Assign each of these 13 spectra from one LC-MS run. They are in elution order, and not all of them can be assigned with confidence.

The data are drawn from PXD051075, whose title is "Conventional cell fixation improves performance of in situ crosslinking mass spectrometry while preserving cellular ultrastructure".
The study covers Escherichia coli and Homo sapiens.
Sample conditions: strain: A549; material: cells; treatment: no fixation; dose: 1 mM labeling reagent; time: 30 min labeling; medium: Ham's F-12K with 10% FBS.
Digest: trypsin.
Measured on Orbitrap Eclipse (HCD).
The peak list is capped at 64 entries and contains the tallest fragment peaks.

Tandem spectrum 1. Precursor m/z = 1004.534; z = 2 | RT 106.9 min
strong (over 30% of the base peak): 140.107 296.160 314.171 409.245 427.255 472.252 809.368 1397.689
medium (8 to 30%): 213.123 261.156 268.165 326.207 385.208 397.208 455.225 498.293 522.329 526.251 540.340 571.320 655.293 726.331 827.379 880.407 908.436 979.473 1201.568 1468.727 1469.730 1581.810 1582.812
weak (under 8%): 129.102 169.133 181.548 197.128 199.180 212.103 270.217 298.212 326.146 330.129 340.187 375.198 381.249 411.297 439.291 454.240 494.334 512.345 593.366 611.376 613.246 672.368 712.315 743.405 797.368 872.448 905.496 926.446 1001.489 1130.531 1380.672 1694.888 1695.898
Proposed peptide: EK(+56.03)LIAPVAEEEATVPNNK
Certainty: highly likely, 90%
Assigned peaks:
y2: 261.156
y3: 375.198
y4: 472.252
y5: 571.320
y6: 672.368
y7: 743.405
y8: 872.448
y9: 1001.489
y10: 1130.531
y11: 1201.568
y13: 1397.689
y14: 1468.727
y15: 1581.810
y16: 1694.888
b2: 314.171
b3: 427.255
b4: 540.340
b5: 611.376
y1-H2O: 129.102
y4-H2O: 454.240
y4-NH3: 455.225
y13-NH3: 1380.672
b2-H2O: 296.160
b3-H2O: 409.245
b4-H2O: 522.329
b5-H2O: 593.366
a4: 512.345
int PV-CO: 169.133
int PV: 197.128
int PN: 212.103
int APV: 268.165
int K(+56.03)L-CO: 270.217
int K(+56.03)L: 298.212
int PNN: 326.146
int AEE: 330.129
int IAPV: 381.249
int PVAE: 397.208
int K(+56.03)LI: 411.297
int PVAEE: 526.251
int PVAEEE: 655.293
y14+i: 1469.730
y15+i: 1582.812
y16+i: 1695.898

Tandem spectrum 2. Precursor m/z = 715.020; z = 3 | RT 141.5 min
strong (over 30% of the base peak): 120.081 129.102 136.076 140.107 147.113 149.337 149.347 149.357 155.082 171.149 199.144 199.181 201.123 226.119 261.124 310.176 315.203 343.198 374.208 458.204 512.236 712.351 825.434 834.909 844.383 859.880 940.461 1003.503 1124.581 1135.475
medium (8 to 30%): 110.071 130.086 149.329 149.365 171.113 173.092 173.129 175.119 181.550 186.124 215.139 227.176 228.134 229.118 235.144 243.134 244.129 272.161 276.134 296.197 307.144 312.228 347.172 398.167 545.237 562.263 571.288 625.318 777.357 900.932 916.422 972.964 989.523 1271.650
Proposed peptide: ATAVMPDGQFK(+56.03)DISLSDYK isolated at M+1
Certainty: highly likely, 90%
Assigned peaks:
y1: 147.113
y2: 310.176
y4: 512.236
y5: 625.318
y6: 712.351
y7: 825.434
y8: 940.461
y9: 1124.581
y10: 1271.650
y14^2: 834.909
b2: 173.092
b3: 244.129
b4: 343.198
b6: 571.288
y1-H2O: 129.102
y1-NH3: 130.086
b2-H2O: 155.082
b3-H2O: 226.119
a4: 315.203
int TAV: 272.161
int PDGQ: 398.167
int PDGQF: 545.237
imm F: 120.081
imm Y: 136.076

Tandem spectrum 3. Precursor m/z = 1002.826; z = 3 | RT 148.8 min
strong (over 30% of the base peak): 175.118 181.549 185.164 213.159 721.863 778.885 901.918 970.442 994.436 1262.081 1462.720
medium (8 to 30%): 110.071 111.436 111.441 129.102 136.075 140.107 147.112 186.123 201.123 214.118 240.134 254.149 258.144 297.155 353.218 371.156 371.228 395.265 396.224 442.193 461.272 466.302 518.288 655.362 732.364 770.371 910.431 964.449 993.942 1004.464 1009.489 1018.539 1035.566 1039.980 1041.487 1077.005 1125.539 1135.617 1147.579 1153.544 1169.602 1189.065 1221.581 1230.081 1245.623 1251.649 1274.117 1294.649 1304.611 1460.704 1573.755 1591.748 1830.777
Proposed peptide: VIISAPSADAPM(+15.99)FVMGVNHEK(+57.02)YDNSLK
Certainty: less likely, 25%
Other contenders: VIISAPSADAPM(+15.99)FVMGVNHEKYD(+57.02)NSLK (less likely, 5%); VIISAPSADAPM(+15.99)FVMGVNH(+57.02)EKYDNSLK (less likely, 5%)
Assigned peaks for the leading candidate:
y1: 147.112
y4: 461.272
y10: 1304.611
y12: 1460.704
y13: 1591.748
y17^2: 1041.487
y18^2: 1077.005
y22^2: 1262.081
b2: 213.159
y1-H2O: 129.102
y13-H2O: 1573.755
y15-H2O^2: 910.431
y17-CH4SO^2: 1009.489
y22-CH4SO^2: 1230.081
b4-H2O: 395.265
b5-H2O: 466.302
b21-H2O^2: 1125.539
a2: 185.164
int PSAD: 371.156
int PSADA: 442.193
imm H: 110.071
imm Y: 136.075

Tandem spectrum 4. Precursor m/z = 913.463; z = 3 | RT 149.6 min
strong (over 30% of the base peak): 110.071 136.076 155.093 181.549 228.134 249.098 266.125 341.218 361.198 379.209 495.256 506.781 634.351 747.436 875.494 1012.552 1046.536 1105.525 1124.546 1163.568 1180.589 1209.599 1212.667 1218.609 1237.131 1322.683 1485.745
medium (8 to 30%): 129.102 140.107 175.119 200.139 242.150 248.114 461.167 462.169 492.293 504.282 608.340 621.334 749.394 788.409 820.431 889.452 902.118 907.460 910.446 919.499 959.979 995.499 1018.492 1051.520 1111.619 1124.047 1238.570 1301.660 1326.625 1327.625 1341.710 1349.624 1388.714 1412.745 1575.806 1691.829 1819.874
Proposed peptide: HQILEQAVEDYAETVHQLSK(+56.03)TSR
Certainty: highly likely, 85%
Assigned peaks:
y1: 175.119
y5: 634.351
y6: 747.436
y7: 875.494
y8: 1012.552
y8^2: 506.781
y9: 1111.619
y10: 1212.667
y11: 1341.710
y12: 1412.745
y13: 1575.806
y13^2: 788.409
y15: 1819.874
y15^2: 910.446
y16^2: 959.979
y17^2: 995.499
y19^2: 1124.047
y20^2: 1180.589
y21^2: 1237.131
b2: 266.125
b3: 379.209
b4: 492.293
b5: 621.334
b6: 749.394
b7: 820.431
b8: 919.499
b10: 1163.568
b11: 1326.625
b2-H2O: 248.114
b2-NH3: 249.098
b3-H2O: 361.198
p-H2O^3: 907.460
int QI: 242.150
imm H: 110.071
imm Y: 136.076
y19^2+i: 1124.546
b11+i: 1327.625

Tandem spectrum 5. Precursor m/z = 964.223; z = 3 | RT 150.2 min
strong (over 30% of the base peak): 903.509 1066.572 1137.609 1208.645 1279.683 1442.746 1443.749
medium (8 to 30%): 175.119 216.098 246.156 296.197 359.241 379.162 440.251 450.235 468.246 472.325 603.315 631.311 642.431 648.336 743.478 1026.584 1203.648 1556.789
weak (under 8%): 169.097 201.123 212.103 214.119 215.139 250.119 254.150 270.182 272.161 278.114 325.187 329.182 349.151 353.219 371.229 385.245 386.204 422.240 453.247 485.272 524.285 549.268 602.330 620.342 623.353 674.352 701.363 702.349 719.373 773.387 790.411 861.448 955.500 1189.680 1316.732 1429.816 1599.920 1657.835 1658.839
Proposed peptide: VTIAQGGVLPNIQAVLLPKK(+56.03)TESHHK(+56.03)
Certainty: less likely, 20%
Other contenders: VTIAQGGVLPNIQAVLLPK(+56.03)KTESHHK(+56.03) (less likely, 15%)
Assigned peaks for the leading candidate:
y9: 1203.648
y9^2: 602.330
y10: 1316.732
y11: 1429.816
y13: 1599.920
y17^2: 1026.584
y21^2: 1189.680
b2: 201.123
b4: 385.245
b3-H2O: 296.197

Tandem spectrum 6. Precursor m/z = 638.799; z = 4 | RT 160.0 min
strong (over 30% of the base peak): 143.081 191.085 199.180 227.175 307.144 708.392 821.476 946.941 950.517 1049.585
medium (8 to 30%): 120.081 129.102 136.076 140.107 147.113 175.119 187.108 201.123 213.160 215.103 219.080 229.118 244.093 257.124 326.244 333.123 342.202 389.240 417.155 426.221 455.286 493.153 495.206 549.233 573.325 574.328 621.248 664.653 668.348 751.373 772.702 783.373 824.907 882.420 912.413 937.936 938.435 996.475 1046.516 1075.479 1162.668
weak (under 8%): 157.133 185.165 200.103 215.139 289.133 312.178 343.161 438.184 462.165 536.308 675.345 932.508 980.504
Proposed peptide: SMQDVVEDFK(+56.03)NKYEDEINHR
Certainty: about even, 60%
Other contenders: SMQDVVEDFKNK(+56.03)YEDEINHR (less likely, 25%)
Assigned peaks for the leading candidate:
y1: 175.119
y2: 312.178
y3: 426.221
y5: 668.348
y6: 783.373
y7: 912.413
y8: 1075.479
y11^2: 751.373
y12^2: 824.907
y13^2: 882.420
y14^2: 946.941
y15^2: 996.475
y15^3: 664.653
b2: 219.080
b4: 462.165
y14-H2O^2: 937.936
y14-NH3^2: 938.435
a2: 191.085
int QDV: 343.161
imm F: 120.081
imm Y: 136.076

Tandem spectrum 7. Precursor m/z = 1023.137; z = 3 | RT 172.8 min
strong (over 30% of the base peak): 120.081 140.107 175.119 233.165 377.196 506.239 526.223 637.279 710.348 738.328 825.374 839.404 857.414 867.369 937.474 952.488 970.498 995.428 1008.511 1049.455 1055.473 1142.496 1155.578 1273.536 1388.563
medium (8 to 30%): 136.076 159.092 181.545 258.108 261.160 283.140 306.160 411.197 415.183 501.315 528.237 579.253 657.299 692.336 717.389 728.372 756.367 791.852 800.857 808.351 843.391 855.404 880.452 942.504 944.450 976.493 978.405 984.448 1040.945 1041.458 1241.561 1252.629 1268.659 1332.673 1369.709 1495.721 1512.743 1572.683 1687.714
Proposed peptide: FLSN(+0.98)GHVTIPGQQDK(+56.03)DMFQETMEAMR
Certainty: highly likely, 90%
Assigned peaks:
y1: 175.119
y2: 306.160
y3: 377.196
y4: 506.239
y5: 637.279
y6: 738.328
y7: 867.369
y8: 995.428
y9: 1142.496
y10: 1273.536
y11: 1388.563
y12: 1572.683
y13: 1687.714
y17^2: 1049.455
b2: 261.160
b6: 657.299
b7: 756.367
b8: 857.414
b9: 970.498
b12: 1252.629
b14: 1495.721
y8-NH3: 978.405
y17-NH3^2: 1040.945
b8-H2O: 839.404
b9-H2O: 952.488
a2: 233.165
a7: 728.372
a9: 942.504
int QE: 258.108
int PGQ: 283.140
int PGQQ: 411.197
int DK(+56.03)D: 415.183
int PGQQD: 526.223
int PGQQDK(+56.03): 710.348
imm F: 120.081

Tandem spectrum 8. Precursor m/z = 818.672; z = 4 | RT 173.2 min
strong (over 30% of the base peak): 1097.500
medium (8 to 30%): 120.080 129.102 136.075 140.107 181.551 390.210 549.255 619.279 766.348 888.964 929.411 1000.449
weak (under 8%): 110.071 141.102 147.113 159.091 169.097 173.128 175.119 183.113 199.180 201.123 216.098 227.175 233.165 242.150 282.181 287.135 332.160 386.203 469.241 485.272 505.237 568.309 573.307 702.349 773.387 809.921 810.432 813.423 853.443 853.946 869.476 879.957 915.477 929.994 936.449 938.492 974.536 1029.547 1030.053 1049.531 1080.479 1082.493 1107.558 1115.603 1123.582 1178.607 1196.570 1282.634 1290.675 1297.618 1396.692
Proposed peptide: MKEIAEAYLGK(+56.03)TVTNAVVTVPAYFNDSQR
Certainty: highly likely, 90%
Assigned peaks:
y1: 175.119
y3: 390.210
y4: 505.237
y5: 619.279
y6: 766.348
y7: 929.411
y8: 1000.449
y9: 1097.500
y9^2: 549.255
y10: 1196.570
y11: 1297.618
y12: 1396.692
b5: 573.307
b6: 702.349
b7: 773.387
b8: 936.449
b9: 1049.531
b11: 1290.675
b15^2: 853.443
b16^2: 888.964
b17^2: 938.492
y9-NH3: 1080.479
b16-H2O^2: 879.957
b19-H2O^2: 1029.547
int PA-CO: 141.102
int PA: 169.097
int TV-CO: 173.128
int TV-H2O: 183.113
int TV: 201.123
int TN: 216.098
int GK(+56.03): 242.150
int TNA: 287.135
int PAY: 332.160
int VTNA: 386.203
imm F: 120.080
imm Y: 136.075
b15^2+i: 853.946
b19-H2O^2+i: 1030.053

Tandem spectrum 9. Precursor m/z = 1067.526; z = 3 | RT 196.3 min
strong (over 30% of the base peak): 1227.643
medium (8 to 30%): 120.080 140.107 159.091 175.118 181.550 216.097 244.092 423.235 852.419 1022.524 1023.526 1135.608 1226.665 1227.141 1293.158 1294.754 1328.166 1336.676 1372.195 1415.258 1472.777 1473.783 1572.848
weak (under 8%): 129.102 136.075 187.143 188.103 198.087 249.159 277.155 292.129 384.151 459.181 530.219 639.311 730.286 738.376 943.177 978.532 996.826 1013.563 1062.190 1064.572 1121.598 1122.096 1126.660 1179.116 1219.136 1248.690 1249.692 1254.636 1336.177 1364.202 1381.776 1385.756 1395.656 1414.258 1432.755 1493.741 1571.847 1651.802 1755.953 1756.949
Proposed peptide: NTDQASMPDNTAAQK(+56.03)VSHLLGINVTDFTR
Certainty: highly likely, 85%
Assigned peaks:
y1: 175.118
y3: 423.235
y5: 639.311
y6: 738.376
y7: 852.419
y9: 1022.524
y10: 1135.608
y11: 1248.690
y12: 1385.756
y13: 1472.777
y14: 1571.847
y18^2: 1013.563
y22^2: 1227.141
y24^2: 1336.177
b2: 216.097
b4: 459.181
b5: 530.219
b2-H2O: 198.087
b7-H2O: 730.286
a2: 188.103
imm F: 120.080
y9+i: 1023.526
y11+i: 1249.692
y13+i: 1473.783
y14+i: 1572.848

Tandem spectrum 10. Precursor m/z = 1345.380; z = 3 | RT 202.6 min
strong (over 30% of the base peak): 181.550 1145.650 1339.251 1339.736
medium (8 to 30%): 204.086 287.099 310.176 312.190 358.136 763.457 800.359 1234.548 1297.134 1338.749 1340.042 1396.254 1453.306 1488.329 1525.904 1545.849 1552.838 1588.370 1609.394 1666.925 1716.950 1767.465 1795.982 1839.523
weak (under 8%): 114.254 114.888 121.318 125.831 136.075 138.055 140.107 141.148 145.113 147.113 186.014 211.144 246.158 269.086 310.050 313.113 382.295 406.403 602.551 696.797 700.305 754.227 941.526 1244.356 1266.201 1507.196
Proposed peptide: DGNASGTTLLEALDC(+57.02)ILPPTRPTDK(+56.03)PLRLPLQDVYK
Certainty: less likely, 35%
Assigned peaks:
y1: 147.113
y2: 310.176
y12: 1525.904
y12^2: 763.457
y19^2: 1145.650
y22^2: 1338.749
y23^2: 1396.254
y25^2: 1488.329
y26^2: 1552.838
y27^2: 1609.394
b3: 287.099
b4: 358.136
b3-H2O: 269.086
imm Y: 136.075
y22^2+i: 1339.251

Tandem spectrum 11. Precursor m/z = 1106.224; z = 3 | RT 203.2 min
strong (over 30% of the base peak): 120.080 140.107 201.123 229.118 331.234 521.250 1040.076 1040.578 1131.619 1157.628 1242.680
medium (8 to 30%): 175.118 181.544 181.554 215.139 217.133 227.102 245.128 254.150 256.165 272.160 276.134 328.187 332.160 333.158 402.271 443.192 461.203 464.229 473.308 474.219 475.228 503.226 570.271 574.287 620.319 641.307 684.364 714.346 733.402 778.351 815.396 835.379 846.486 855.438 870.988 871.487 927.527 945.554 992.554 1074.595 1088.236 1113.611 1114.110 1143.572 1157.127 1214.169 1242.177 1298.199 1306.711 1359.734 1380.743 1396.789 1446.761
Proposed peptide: TIAPC(+57.02)QK(+56.03)AMQDAEVSK(+56.03)SDIGEVILVGGMTR
Certainty: about even, 40%
Assigned peaks:
y1: 175.118
y4: 464.229
y5: 521.250
y6: 620.319
y7: 733.402
y8: 846.486
y9: 945.554
y10: 1074.595
y11: 1131.619
y13: 1359.734
y14: 1446.761
b2: 215.139
b7: 855.438
y11-H2O: 1113.611
b15-NH3^2: 835.379
int SK(+56.03)SD: 474.219
int PC(+57.02)QK(+56.03): 570.271
int PC(+57.02)QK(+56.03)A: 641.307

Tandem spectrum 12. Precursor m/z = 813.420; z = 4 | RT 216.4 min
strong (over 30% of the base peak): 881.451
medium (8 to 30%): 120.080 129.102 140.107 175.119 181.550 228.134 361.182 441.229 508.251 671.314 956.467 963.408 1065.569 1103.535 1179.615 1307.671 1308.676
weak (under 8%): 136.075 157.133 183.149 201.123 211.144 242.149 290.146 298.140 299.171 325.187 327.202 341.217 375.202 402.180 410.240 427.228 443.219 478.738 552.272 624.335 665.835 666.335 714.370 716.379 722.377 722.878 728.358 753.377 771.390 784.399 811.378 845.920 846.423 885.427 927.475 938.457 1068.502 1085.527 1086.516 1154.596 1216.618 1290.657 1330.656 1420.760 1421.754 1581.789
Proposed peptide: EVKGDLENAFLNLVQC(+57.02)IQNK(+56.03)PLYFADR
Certainty: highly likely, 90%
Assigned peaks:
y1: 175.119
y2: 290.146
y3: 361.182
y4: 508.251
y5: 671.314
y6: 784.399
y7: 881.451
y7^2: 441.229
y8: 1065.569
y9: 1179.615
y10: 1307.671
y11: 1420.760
b7: 771.390
b8: 885.427
b8^2: 443.219
b9: 956.467
b9^2: 478.738
b10: 1103.535
b10^2: 552.272
b11: 1216.618
b12: 1330.656
b12^2: 665.835
b13^2: 722.377
y13-H2O^2: 845.920
b6-H2O: 624.335
b7-H2O: 753.377
b9-H2O: 938.457
b10-H2O: 1085.527
b10-NH3: 1086.516
a2: 201.123
int PL-CO: 183.149
int PL: 211.144
int LN: 228.134
int IQ: 242.149
int NK(+56.03): 299.171
int NLV: 327.202
int LNL: 341.217
int FLN: 375.202
int QC(+57.02)I: 402.180
int QNK(+56.03): 427.228
imm F: 120.080
imm Y: 136.075
b12^2+i: 666.335
b13^2+i: 722.878
y13-H2O^2+i: 846.423
y10+i: 1308.676
y11+i: 1421.754

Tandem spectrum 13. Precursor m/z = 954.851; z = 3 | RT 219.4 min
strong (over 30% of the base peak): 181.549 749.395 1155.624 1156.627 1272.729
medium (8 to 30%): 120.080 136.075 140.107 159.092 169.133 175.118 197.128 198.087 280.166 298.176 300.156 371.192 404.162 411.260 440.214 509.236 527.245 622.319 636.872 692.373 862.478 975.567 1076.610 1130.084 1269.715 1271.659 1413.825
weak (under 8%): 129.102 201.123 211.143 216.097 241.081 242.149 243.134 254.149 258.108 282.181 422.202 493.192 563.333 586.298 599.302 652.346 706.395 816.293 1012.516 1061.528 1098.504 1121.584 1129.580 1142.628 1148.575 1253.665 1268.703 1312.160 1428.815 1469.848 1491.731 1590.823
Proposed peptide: GTGK(+56.03)WTAISALEYGVPVTLIGEAVFAR
Certainty: more likely than not, 80%
Assigned peaks:
y1: 175.118
y5: 563.333
y6: 692.373
y7: 749.395
y8: 862.478
y9: 975.567
y10: 1076.610
y12: 1272.729
y12^2: 636.872
y14: 1428.815
b3: 216.097
b5: 586.298
b11: 1142.628
b12: 1271.659
b14: 1491.731
b15: 1590.823
y14-NH3^2: 706.395
b3-H2O: 198.087
b10-NH3: 1012.516
b12-H2O: 1253.665
int VP-CO: 169.133
int VP: 197.128
int IS: 201.123
int GK(+56.03): 242.149
int LE: 243.134
int GVP: 254.149
int GEA: 258.108
int PVT-H2O: 280.166
int PVT: 298.176
int IGE: 300.156
int IGEA: 371.192
int PVTL: 411.260
imm F: 120.080
imm Y: 136.075
imm W: 159.092